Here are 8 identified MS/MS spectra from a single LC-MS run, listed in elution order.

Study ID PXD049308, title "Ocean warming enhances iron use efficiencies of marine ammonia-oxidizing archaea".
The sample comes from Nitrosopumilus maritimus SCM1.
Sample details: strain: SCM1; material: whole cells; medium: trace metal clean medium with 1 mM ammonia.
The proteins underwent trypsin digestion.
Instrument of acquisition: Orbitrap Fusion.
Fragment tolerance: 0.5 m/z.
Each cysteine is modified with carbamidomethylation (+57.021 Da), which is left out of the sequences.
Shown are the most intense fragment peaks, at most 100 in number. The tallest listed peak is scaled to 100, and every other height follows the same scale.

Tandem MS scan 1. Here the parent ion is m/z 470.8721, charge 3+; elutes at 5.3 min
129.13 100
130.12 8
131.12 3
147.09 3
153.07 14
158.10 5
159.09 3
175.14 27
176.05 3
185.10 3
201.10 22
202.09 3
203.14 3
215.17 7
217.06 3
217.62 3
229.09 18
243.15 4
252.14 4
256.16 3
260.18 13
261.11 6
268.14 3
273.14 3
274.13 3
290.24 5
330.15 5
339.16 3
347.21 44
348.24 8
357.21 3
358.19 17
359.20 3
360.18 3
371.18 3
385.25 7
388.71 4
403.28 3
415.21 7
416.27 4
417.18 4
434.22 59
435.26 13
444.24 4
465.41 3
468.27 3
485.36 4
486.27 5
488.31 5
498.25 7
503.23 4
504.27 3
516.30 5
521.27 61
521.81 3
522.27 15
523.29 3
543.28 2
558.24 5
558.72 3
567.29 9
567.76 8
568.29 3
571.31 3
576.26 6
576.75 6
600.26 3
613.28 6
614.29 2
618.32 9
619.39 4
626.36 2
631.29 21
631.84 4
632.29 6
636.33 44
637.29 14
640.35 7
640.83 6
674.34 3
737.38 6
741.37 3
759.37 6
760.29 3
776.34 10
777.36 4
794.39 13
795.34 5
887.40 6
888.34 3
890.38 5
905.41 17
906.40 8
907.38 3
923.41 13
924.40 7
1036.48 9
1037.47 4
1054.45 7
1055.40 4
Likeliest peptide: MKPMEGTDSSGDR
Conf.: high, 99%
Chemical formula: C54H91N17O23S2 | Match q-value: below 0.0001
Annotated peaks: 175.14 -> y1, 243.15 -> b2-NH3, 260.18 -> b2, 290.24 -> y2, 347.21 -> y3, 357.21 -> b3, 434.22 -> y4, 435.26 -> y4 isotope, 488.31 -> b4, 503.23 -> y5-H2O, 521.27 -> y5, 567.29 -> y11-H2O++, 576.26 -> y11++, 600.26 -> b5-NH3, 618.32 -> y6-H2O, 619.39 -> y6-H2O isotope, 631.29 -> y12-H2O++, 636.33 -> y6, 637.29 -> y6 isotope, 640.35 -> y12++, 674.34 -> b6, 737.38 -> y7, 776.34 -> y8-H2O, 794.39 -> y8, 795.34 -> y8 isotope, 890.38 -> b8, 905.41 -> y9-H2O, 923.41 -> y9, 924.40 -> y9 isotope, 1036.48 -> y10-H2O or a10, 1054.45 -> y10, 1055.40 -> y10 isotope

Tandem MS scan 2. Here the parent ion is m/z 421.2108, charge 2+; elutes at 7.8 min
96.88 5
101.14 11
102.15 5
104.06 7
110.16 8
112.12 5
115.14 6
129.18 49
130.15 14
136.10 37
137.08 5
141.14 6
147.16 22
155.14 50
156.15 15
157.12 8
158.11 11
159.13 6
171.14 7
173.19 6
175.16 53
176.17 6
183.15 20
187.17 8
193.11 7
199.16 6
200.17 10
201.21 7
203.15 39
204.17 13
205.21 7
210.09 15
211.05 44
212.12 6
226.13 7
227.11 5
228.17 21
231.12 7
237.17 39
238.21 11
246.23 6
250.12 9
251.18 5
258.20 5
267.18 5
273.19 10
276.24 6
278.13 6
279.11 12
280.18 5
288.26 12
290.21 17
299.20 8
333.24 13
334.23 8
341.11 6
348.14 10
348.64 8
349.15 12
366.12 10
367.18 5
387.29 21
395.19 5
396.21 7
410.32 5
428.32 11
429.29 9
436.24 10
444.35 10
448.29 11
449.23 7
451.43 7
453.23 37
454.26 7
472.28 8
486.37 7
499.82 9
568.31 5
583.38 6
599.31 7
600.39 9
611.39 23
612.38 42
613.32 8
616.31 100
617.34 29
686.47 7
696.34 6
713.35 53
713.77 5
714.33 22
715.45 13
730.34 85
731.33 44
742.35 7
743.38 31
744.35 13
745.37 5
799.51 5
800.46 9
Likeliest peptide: VMYDSVK
Conf.: fairly high, 90%
Chemical formula: C37H60N8O12S | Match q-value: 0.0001
Annotated peaks: 104.06 -> imm(M), 129.18 -> y1-H2O, 136.10 -> imm(Y), 147.16 -> y1, 203.15 -> a2, 228.17 -> y2-H2O, 231.12 -> b2, 246.23 -> y2, 333.24 -> y3, 366.12 -> a3, 448.29 -> y4, 611.39 -> y5, 742.35 -> y6

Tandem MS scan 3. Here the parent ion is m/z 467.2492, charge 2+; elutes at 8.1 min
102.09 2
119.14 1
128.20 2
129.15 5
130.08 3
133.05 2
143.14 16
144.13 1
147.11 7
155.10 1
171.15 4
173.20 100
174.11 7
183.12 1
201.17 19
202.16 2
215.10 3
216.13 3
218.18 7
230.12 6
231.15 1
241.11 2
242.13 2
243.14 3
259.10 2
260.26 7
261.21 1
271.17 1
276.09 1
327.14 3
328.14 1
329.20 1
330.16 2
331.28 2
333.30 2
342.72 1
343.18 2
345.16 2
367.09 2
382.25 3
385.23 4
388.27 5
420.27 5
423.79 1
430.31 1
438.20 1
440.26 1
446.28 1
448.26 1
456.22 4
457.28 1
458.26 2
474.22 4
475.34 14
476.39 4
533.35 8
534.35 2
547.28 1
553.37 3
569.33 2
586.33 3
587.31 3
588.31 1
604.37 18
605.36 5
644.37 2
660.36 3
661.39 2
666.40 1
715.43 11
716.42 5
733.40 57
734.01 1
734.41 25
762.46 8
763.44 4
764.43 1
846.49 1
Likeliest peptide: SLEESGALK
Conf.: high, 99%
Chemical formula: C39H68N10O16 | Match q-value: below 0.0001
Annotated peaks: 129.15 -> y1-H2O, 147.11 -> y1, 173.20 -> a2, 201.17 -> b2, 243.14 -> y2-NH3, 260.26 -> y2, 388.27 -> y4, 475.34 -> y5, 476.39 -> y5 isotope, 586.33 -> y6-H2O, 587.31 -> y6-NH3, 588.31 -> y6-NH3 isotope, 604.37 -> y6, 605.36 -> y6 isotope, 715.43 -> y7-H2O, 733.40 -> y7

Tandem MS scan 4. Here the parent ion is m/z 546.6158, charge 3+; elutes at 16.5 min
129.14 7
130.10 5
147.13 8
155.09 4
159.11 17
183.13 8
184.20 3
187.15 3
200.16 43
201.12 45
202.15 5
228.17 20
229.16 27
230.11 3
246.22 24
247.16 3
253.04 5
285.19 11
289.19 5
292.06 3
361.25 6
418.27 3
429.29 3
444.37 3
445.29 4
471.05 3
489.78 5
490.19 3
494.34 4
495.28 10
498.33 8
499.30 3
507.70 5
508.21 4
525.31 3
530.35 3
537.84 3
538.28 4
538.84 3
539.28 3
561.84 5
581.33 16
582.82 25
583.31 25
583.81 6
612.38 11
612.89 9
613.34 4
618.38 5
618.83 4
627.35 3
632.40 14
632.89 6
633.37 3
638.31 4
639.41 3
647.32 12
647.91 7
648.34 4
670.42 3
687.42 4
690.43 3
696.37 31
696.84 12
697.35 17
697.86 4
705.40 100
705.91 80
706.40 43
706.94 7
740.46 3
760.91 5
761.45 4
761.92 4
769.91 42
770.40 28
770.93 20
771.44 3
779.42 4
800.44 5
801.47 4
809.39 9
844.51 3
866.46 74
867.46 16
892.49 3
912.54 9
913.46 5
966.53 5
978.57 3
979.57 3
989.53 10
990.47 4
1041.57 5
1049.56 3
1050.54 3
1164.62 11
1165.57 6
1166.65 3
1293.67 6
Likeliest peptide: VEWTRPEIEHDVK
Conf.: high, 99%
Chemical formula: C73H112N20O23 | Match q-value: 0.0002
Annotated peaks: 129.14 -> y1-H2O, 147.13 -> y1, 159.11 -> imm(W), 201.12 -> a2, 228.17 -> y2-H2O, 229.16 -> b2, 246.22 -> y2, 361.25 -> y3, 498.33 -> y4, 499.30 -> y4 isotope, 612.38 -> y10++, 627.35 -> y5, 696.37 -> y11-H2O++ or b11++, 705.40 -> y11++, 740.46 -> y6, 769.91 -> y12++, 966.53 -> y8

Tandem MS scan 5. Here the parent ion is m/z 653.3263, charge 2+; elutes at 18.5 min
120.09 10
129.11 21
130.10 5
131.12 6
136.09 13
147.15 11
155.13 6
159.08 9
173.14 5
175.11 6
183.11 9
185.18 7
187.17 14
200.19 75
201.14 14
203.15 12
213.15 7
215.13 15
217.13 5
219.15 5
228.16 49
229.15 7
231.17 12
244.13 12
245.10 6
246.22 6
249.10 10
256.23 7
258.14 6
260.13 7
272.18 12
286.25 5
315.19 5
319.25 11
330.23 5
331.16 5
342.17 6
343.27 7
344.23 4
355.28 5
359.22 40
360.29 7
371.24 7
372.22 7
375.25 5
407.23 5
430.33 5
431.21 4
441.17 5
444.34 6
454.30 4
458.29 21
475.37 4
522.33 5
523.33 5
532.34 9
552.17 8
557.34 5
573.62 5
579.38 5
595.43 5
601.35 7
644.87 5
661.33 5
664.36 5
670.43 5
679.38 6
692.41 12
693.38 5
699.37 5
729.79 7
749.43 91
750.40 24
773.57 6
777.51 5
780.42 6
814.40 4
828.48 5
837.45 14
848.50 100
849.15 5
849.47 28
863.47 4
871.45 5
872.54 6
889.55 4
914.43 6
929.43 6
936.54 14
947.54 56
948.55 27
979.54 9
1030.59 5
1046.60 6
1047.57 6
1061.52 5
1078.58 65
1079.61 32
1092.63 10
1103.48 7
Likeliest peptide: NIMVVGCGGVGSR
Conf.: high, 99%
Chemical formula: C52H92N18O17S2 | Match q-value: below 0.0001
Annotated peaks: 175.11 -> y1, 200.19 -> a2, 228.16 -> b2, 244.13 -> y2-H2O, 319.25 -> y3, 331.16 -> a3, 342.17 -> b3-NH3, 359.22 -> b3, 360.29 -> b3 isotope, 430.33 -> a4, 458.29 -> b4, 475.37 -> y5, 532.34 -> y6, 557.34 -> b5, 692.41 -> y7, 693.38 -> y7 isotope, 749.43 -> y8, 750.40 -> y8 isotope, 814.40 -> b8-NH3, 848.50 -> y9, 871.45 -> b9-NH3, 929.43 -> y10-H2O, 947.54 -> y10, 948.55 -> y10 isotope, 1061.52 -> y11-NH3, 1078.58 -> y11, 1079.61 -> y11 isotope

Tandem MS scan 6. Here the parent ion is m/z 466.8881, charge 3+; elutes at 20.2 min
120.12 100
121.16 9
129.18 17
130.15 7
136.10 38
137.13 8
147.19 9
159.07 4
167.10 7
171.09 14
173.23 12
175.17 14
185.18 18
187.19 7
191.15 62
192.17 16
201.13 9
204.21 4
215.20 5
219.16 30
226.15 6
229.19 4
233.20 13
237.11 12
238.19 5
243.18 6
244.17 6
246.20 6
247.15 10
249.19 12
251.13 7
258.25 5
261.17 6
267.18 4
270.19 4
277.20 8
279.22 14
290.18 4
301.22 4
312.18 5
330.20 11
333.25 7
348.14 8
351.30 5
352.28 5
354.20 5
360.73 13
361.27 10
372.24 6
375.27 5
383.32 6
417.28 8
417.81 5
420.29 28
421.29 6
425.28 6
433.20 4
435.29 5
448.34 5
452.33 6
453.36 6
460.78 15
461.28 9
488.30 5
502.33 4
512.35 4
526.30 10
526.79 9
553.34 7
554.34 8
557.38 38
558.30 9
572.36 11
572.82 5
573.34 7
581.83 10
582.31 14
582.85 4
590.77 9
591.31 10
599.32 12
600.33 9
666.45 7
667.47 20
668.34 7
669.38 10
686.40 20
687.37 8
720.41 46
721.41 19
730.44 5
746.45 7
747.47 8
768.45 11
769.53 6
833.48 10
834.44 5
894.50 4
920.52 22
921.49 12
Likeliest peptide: AFEMSIYHSSAR
Conf.: high, 99%
Chemical formula: C61H91N17O19S | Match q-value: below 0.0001
Annotated peaks: 120.12 -> imm(F), 136.10 -> imm(Y), 175.17 -> y1, 191.15 -> a2, 201.13 -> b2-H2O, 219.16 -> b2, 229.19 -> y2-NH3, 246.20 -> y2, 330.20 -> b3-H2O, 333.25 -> y3, 348.14 -> b3, 360.73 -> y6++, 417.28 -> y7++, 420.29 -> y4, 421.29 -> y4 isotope, 460.78 -> y8++, 526.30 -> y9++, 557.38 -> y5, 558.30 -> y5 isotope, 590.77 -> y10++, 720.41 -> y6, 721.41 -> y6 isotope, 833.48 -> y7, 834.44 -> y7 isotope, 920.52 -> y8, 921.49 -> y8 isotope

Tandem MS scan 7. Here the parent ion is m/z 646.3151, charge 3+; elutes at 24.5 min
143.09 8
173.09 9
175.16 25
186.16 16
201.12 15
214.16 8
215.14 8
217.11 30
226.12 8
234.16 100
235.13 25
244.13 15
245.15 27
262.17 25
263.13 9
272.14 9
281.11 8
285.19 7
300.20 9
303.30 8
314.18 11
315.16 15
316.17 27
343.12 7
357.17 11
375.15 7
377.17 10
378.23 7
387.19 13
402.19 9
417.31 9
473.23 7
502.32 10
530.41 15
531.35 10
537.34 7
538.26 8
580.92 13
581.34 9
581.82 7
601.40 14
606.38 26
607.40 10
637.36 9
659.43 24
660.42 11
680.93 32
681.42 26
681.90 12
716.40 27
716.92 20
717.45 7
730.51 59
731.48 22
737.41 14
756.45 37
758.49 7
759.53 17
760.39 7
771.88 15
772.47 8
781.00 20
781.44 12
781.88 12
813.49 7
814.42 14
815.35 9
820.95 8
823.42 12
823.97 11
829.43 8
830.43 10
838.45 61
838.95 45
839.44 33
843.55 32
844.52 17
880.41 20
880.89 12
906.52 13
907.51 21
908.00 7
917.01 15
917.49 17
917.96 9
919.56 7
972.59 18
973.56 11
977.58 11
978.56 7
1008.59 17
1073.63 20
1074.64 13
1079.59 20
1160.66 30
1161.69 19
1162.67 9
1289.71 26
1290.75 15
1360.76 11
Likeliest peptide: NFDEAAESTEIAELNKR
Conf.: high, 99%
Chemical formula: C81H129N23O32 | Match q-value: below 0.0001
Annotated peaks: 175.16 -> y1, 234.16 -> a2, 244.13 -> b2-H2O, 245.15 -> b2-NH3, 262.17 -> b2, 285.19 -> y2-H2O, 303.30 -> y2, 377.17 -> b3, 417.31 -> y3, 530.41 -> y4, 537.34 -> y9++, 580.92 -> y10++, 659.43 -> y5, 660.42 -> y5 isotope, 680.93 -> y12++, 716.40 -> y13++, 730.51 -> y6, 731.48 -> y6 isotope, 781.00 -> y14++, 838.45 -> y15++, 843.55 -> y7, 844.52 -> y7 isotope, 972.59 -> y8, 973.56 -> y8 isotope, 1073.63 -> y9, 1074.64 -> y9 isotope, 1160.66 -> y10, 1161.69 -> y10 isotope, 1289.71 -> y11, 1290.75 -> y11 isotope, 1360.76 -> y12

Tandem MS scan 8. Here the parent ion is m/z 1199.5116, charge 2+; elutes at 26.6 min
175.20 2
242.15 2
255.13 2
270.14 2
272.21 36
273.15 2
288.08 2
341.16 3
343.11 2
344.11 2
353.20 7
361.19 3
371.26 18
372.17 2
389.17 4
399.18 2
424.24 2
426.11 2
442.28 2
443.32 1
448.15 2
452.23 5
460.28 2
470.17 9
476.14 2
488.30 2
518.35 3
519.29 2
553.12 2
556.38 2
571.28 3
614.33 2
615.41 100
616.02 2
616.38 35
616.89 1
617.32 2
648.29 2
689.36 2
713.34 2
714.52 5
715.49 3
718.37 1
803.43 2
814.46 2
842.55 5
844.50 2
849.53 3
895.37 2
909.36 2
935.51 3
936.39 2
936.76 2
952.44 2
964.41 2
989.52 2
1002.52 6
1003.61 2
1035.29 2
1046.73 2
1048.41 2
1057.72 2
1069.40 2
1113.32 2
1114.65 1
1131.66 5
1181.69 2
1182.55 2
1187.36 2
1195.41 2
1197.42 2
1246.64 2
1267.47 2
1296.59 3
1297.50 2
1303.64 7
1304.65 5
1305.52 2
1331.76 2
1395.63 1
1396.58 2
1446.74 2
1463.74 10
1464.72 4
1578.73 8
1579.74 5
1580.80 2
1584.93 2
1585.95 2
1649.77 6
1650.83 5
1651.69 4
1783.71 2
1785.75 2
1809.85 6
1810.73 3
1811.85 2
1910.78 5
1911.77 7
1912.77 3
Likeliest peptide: ESATVTCADCGDECQVPFVPR
Conf.: high, 99%
Chemical formula: C97H152N28O37S3 | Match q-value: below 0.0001
Annotated peaks: 175.20 -> y1, 272.21 -> y2, 288.08 -> b3, 353.20 -> y3-H2O, 361.19 -> a4, 371.26 -> y3 or b4-H2O, 389.17 -> b4, 460.28 -> a5, 470.17 -> b5-H2O, 488.30 -> b5, 518.35 -> y4, 571.28 -> b6-H2O, 615.41 -> y5, 714.52 -> y6, 842.55 -> y7, 935.51 -> b9, 936.39 -> b9 isotope, 1002.52 -> y8, 1003.61 -> y8 isotope, 1131.66 -> y9, 1246.64 -> y10, 1267.47 -> b12, 1303.64 -> y11, 1304.65 -> y11 isotope, 1396.58 -> b13, 1463.74 -> y12, 1464.72 -> y12 isotope, 1578.73 -> y13, 1579.74 -> y13 isotope, 1649.77 -> y14, 1650.83 -> y14 isotope, 1783.71 -> b16, 1809.85 -> y15, 1810.73 -> y15 isotope, 1910.78 -> y16, 1911.77 -> y16 isotope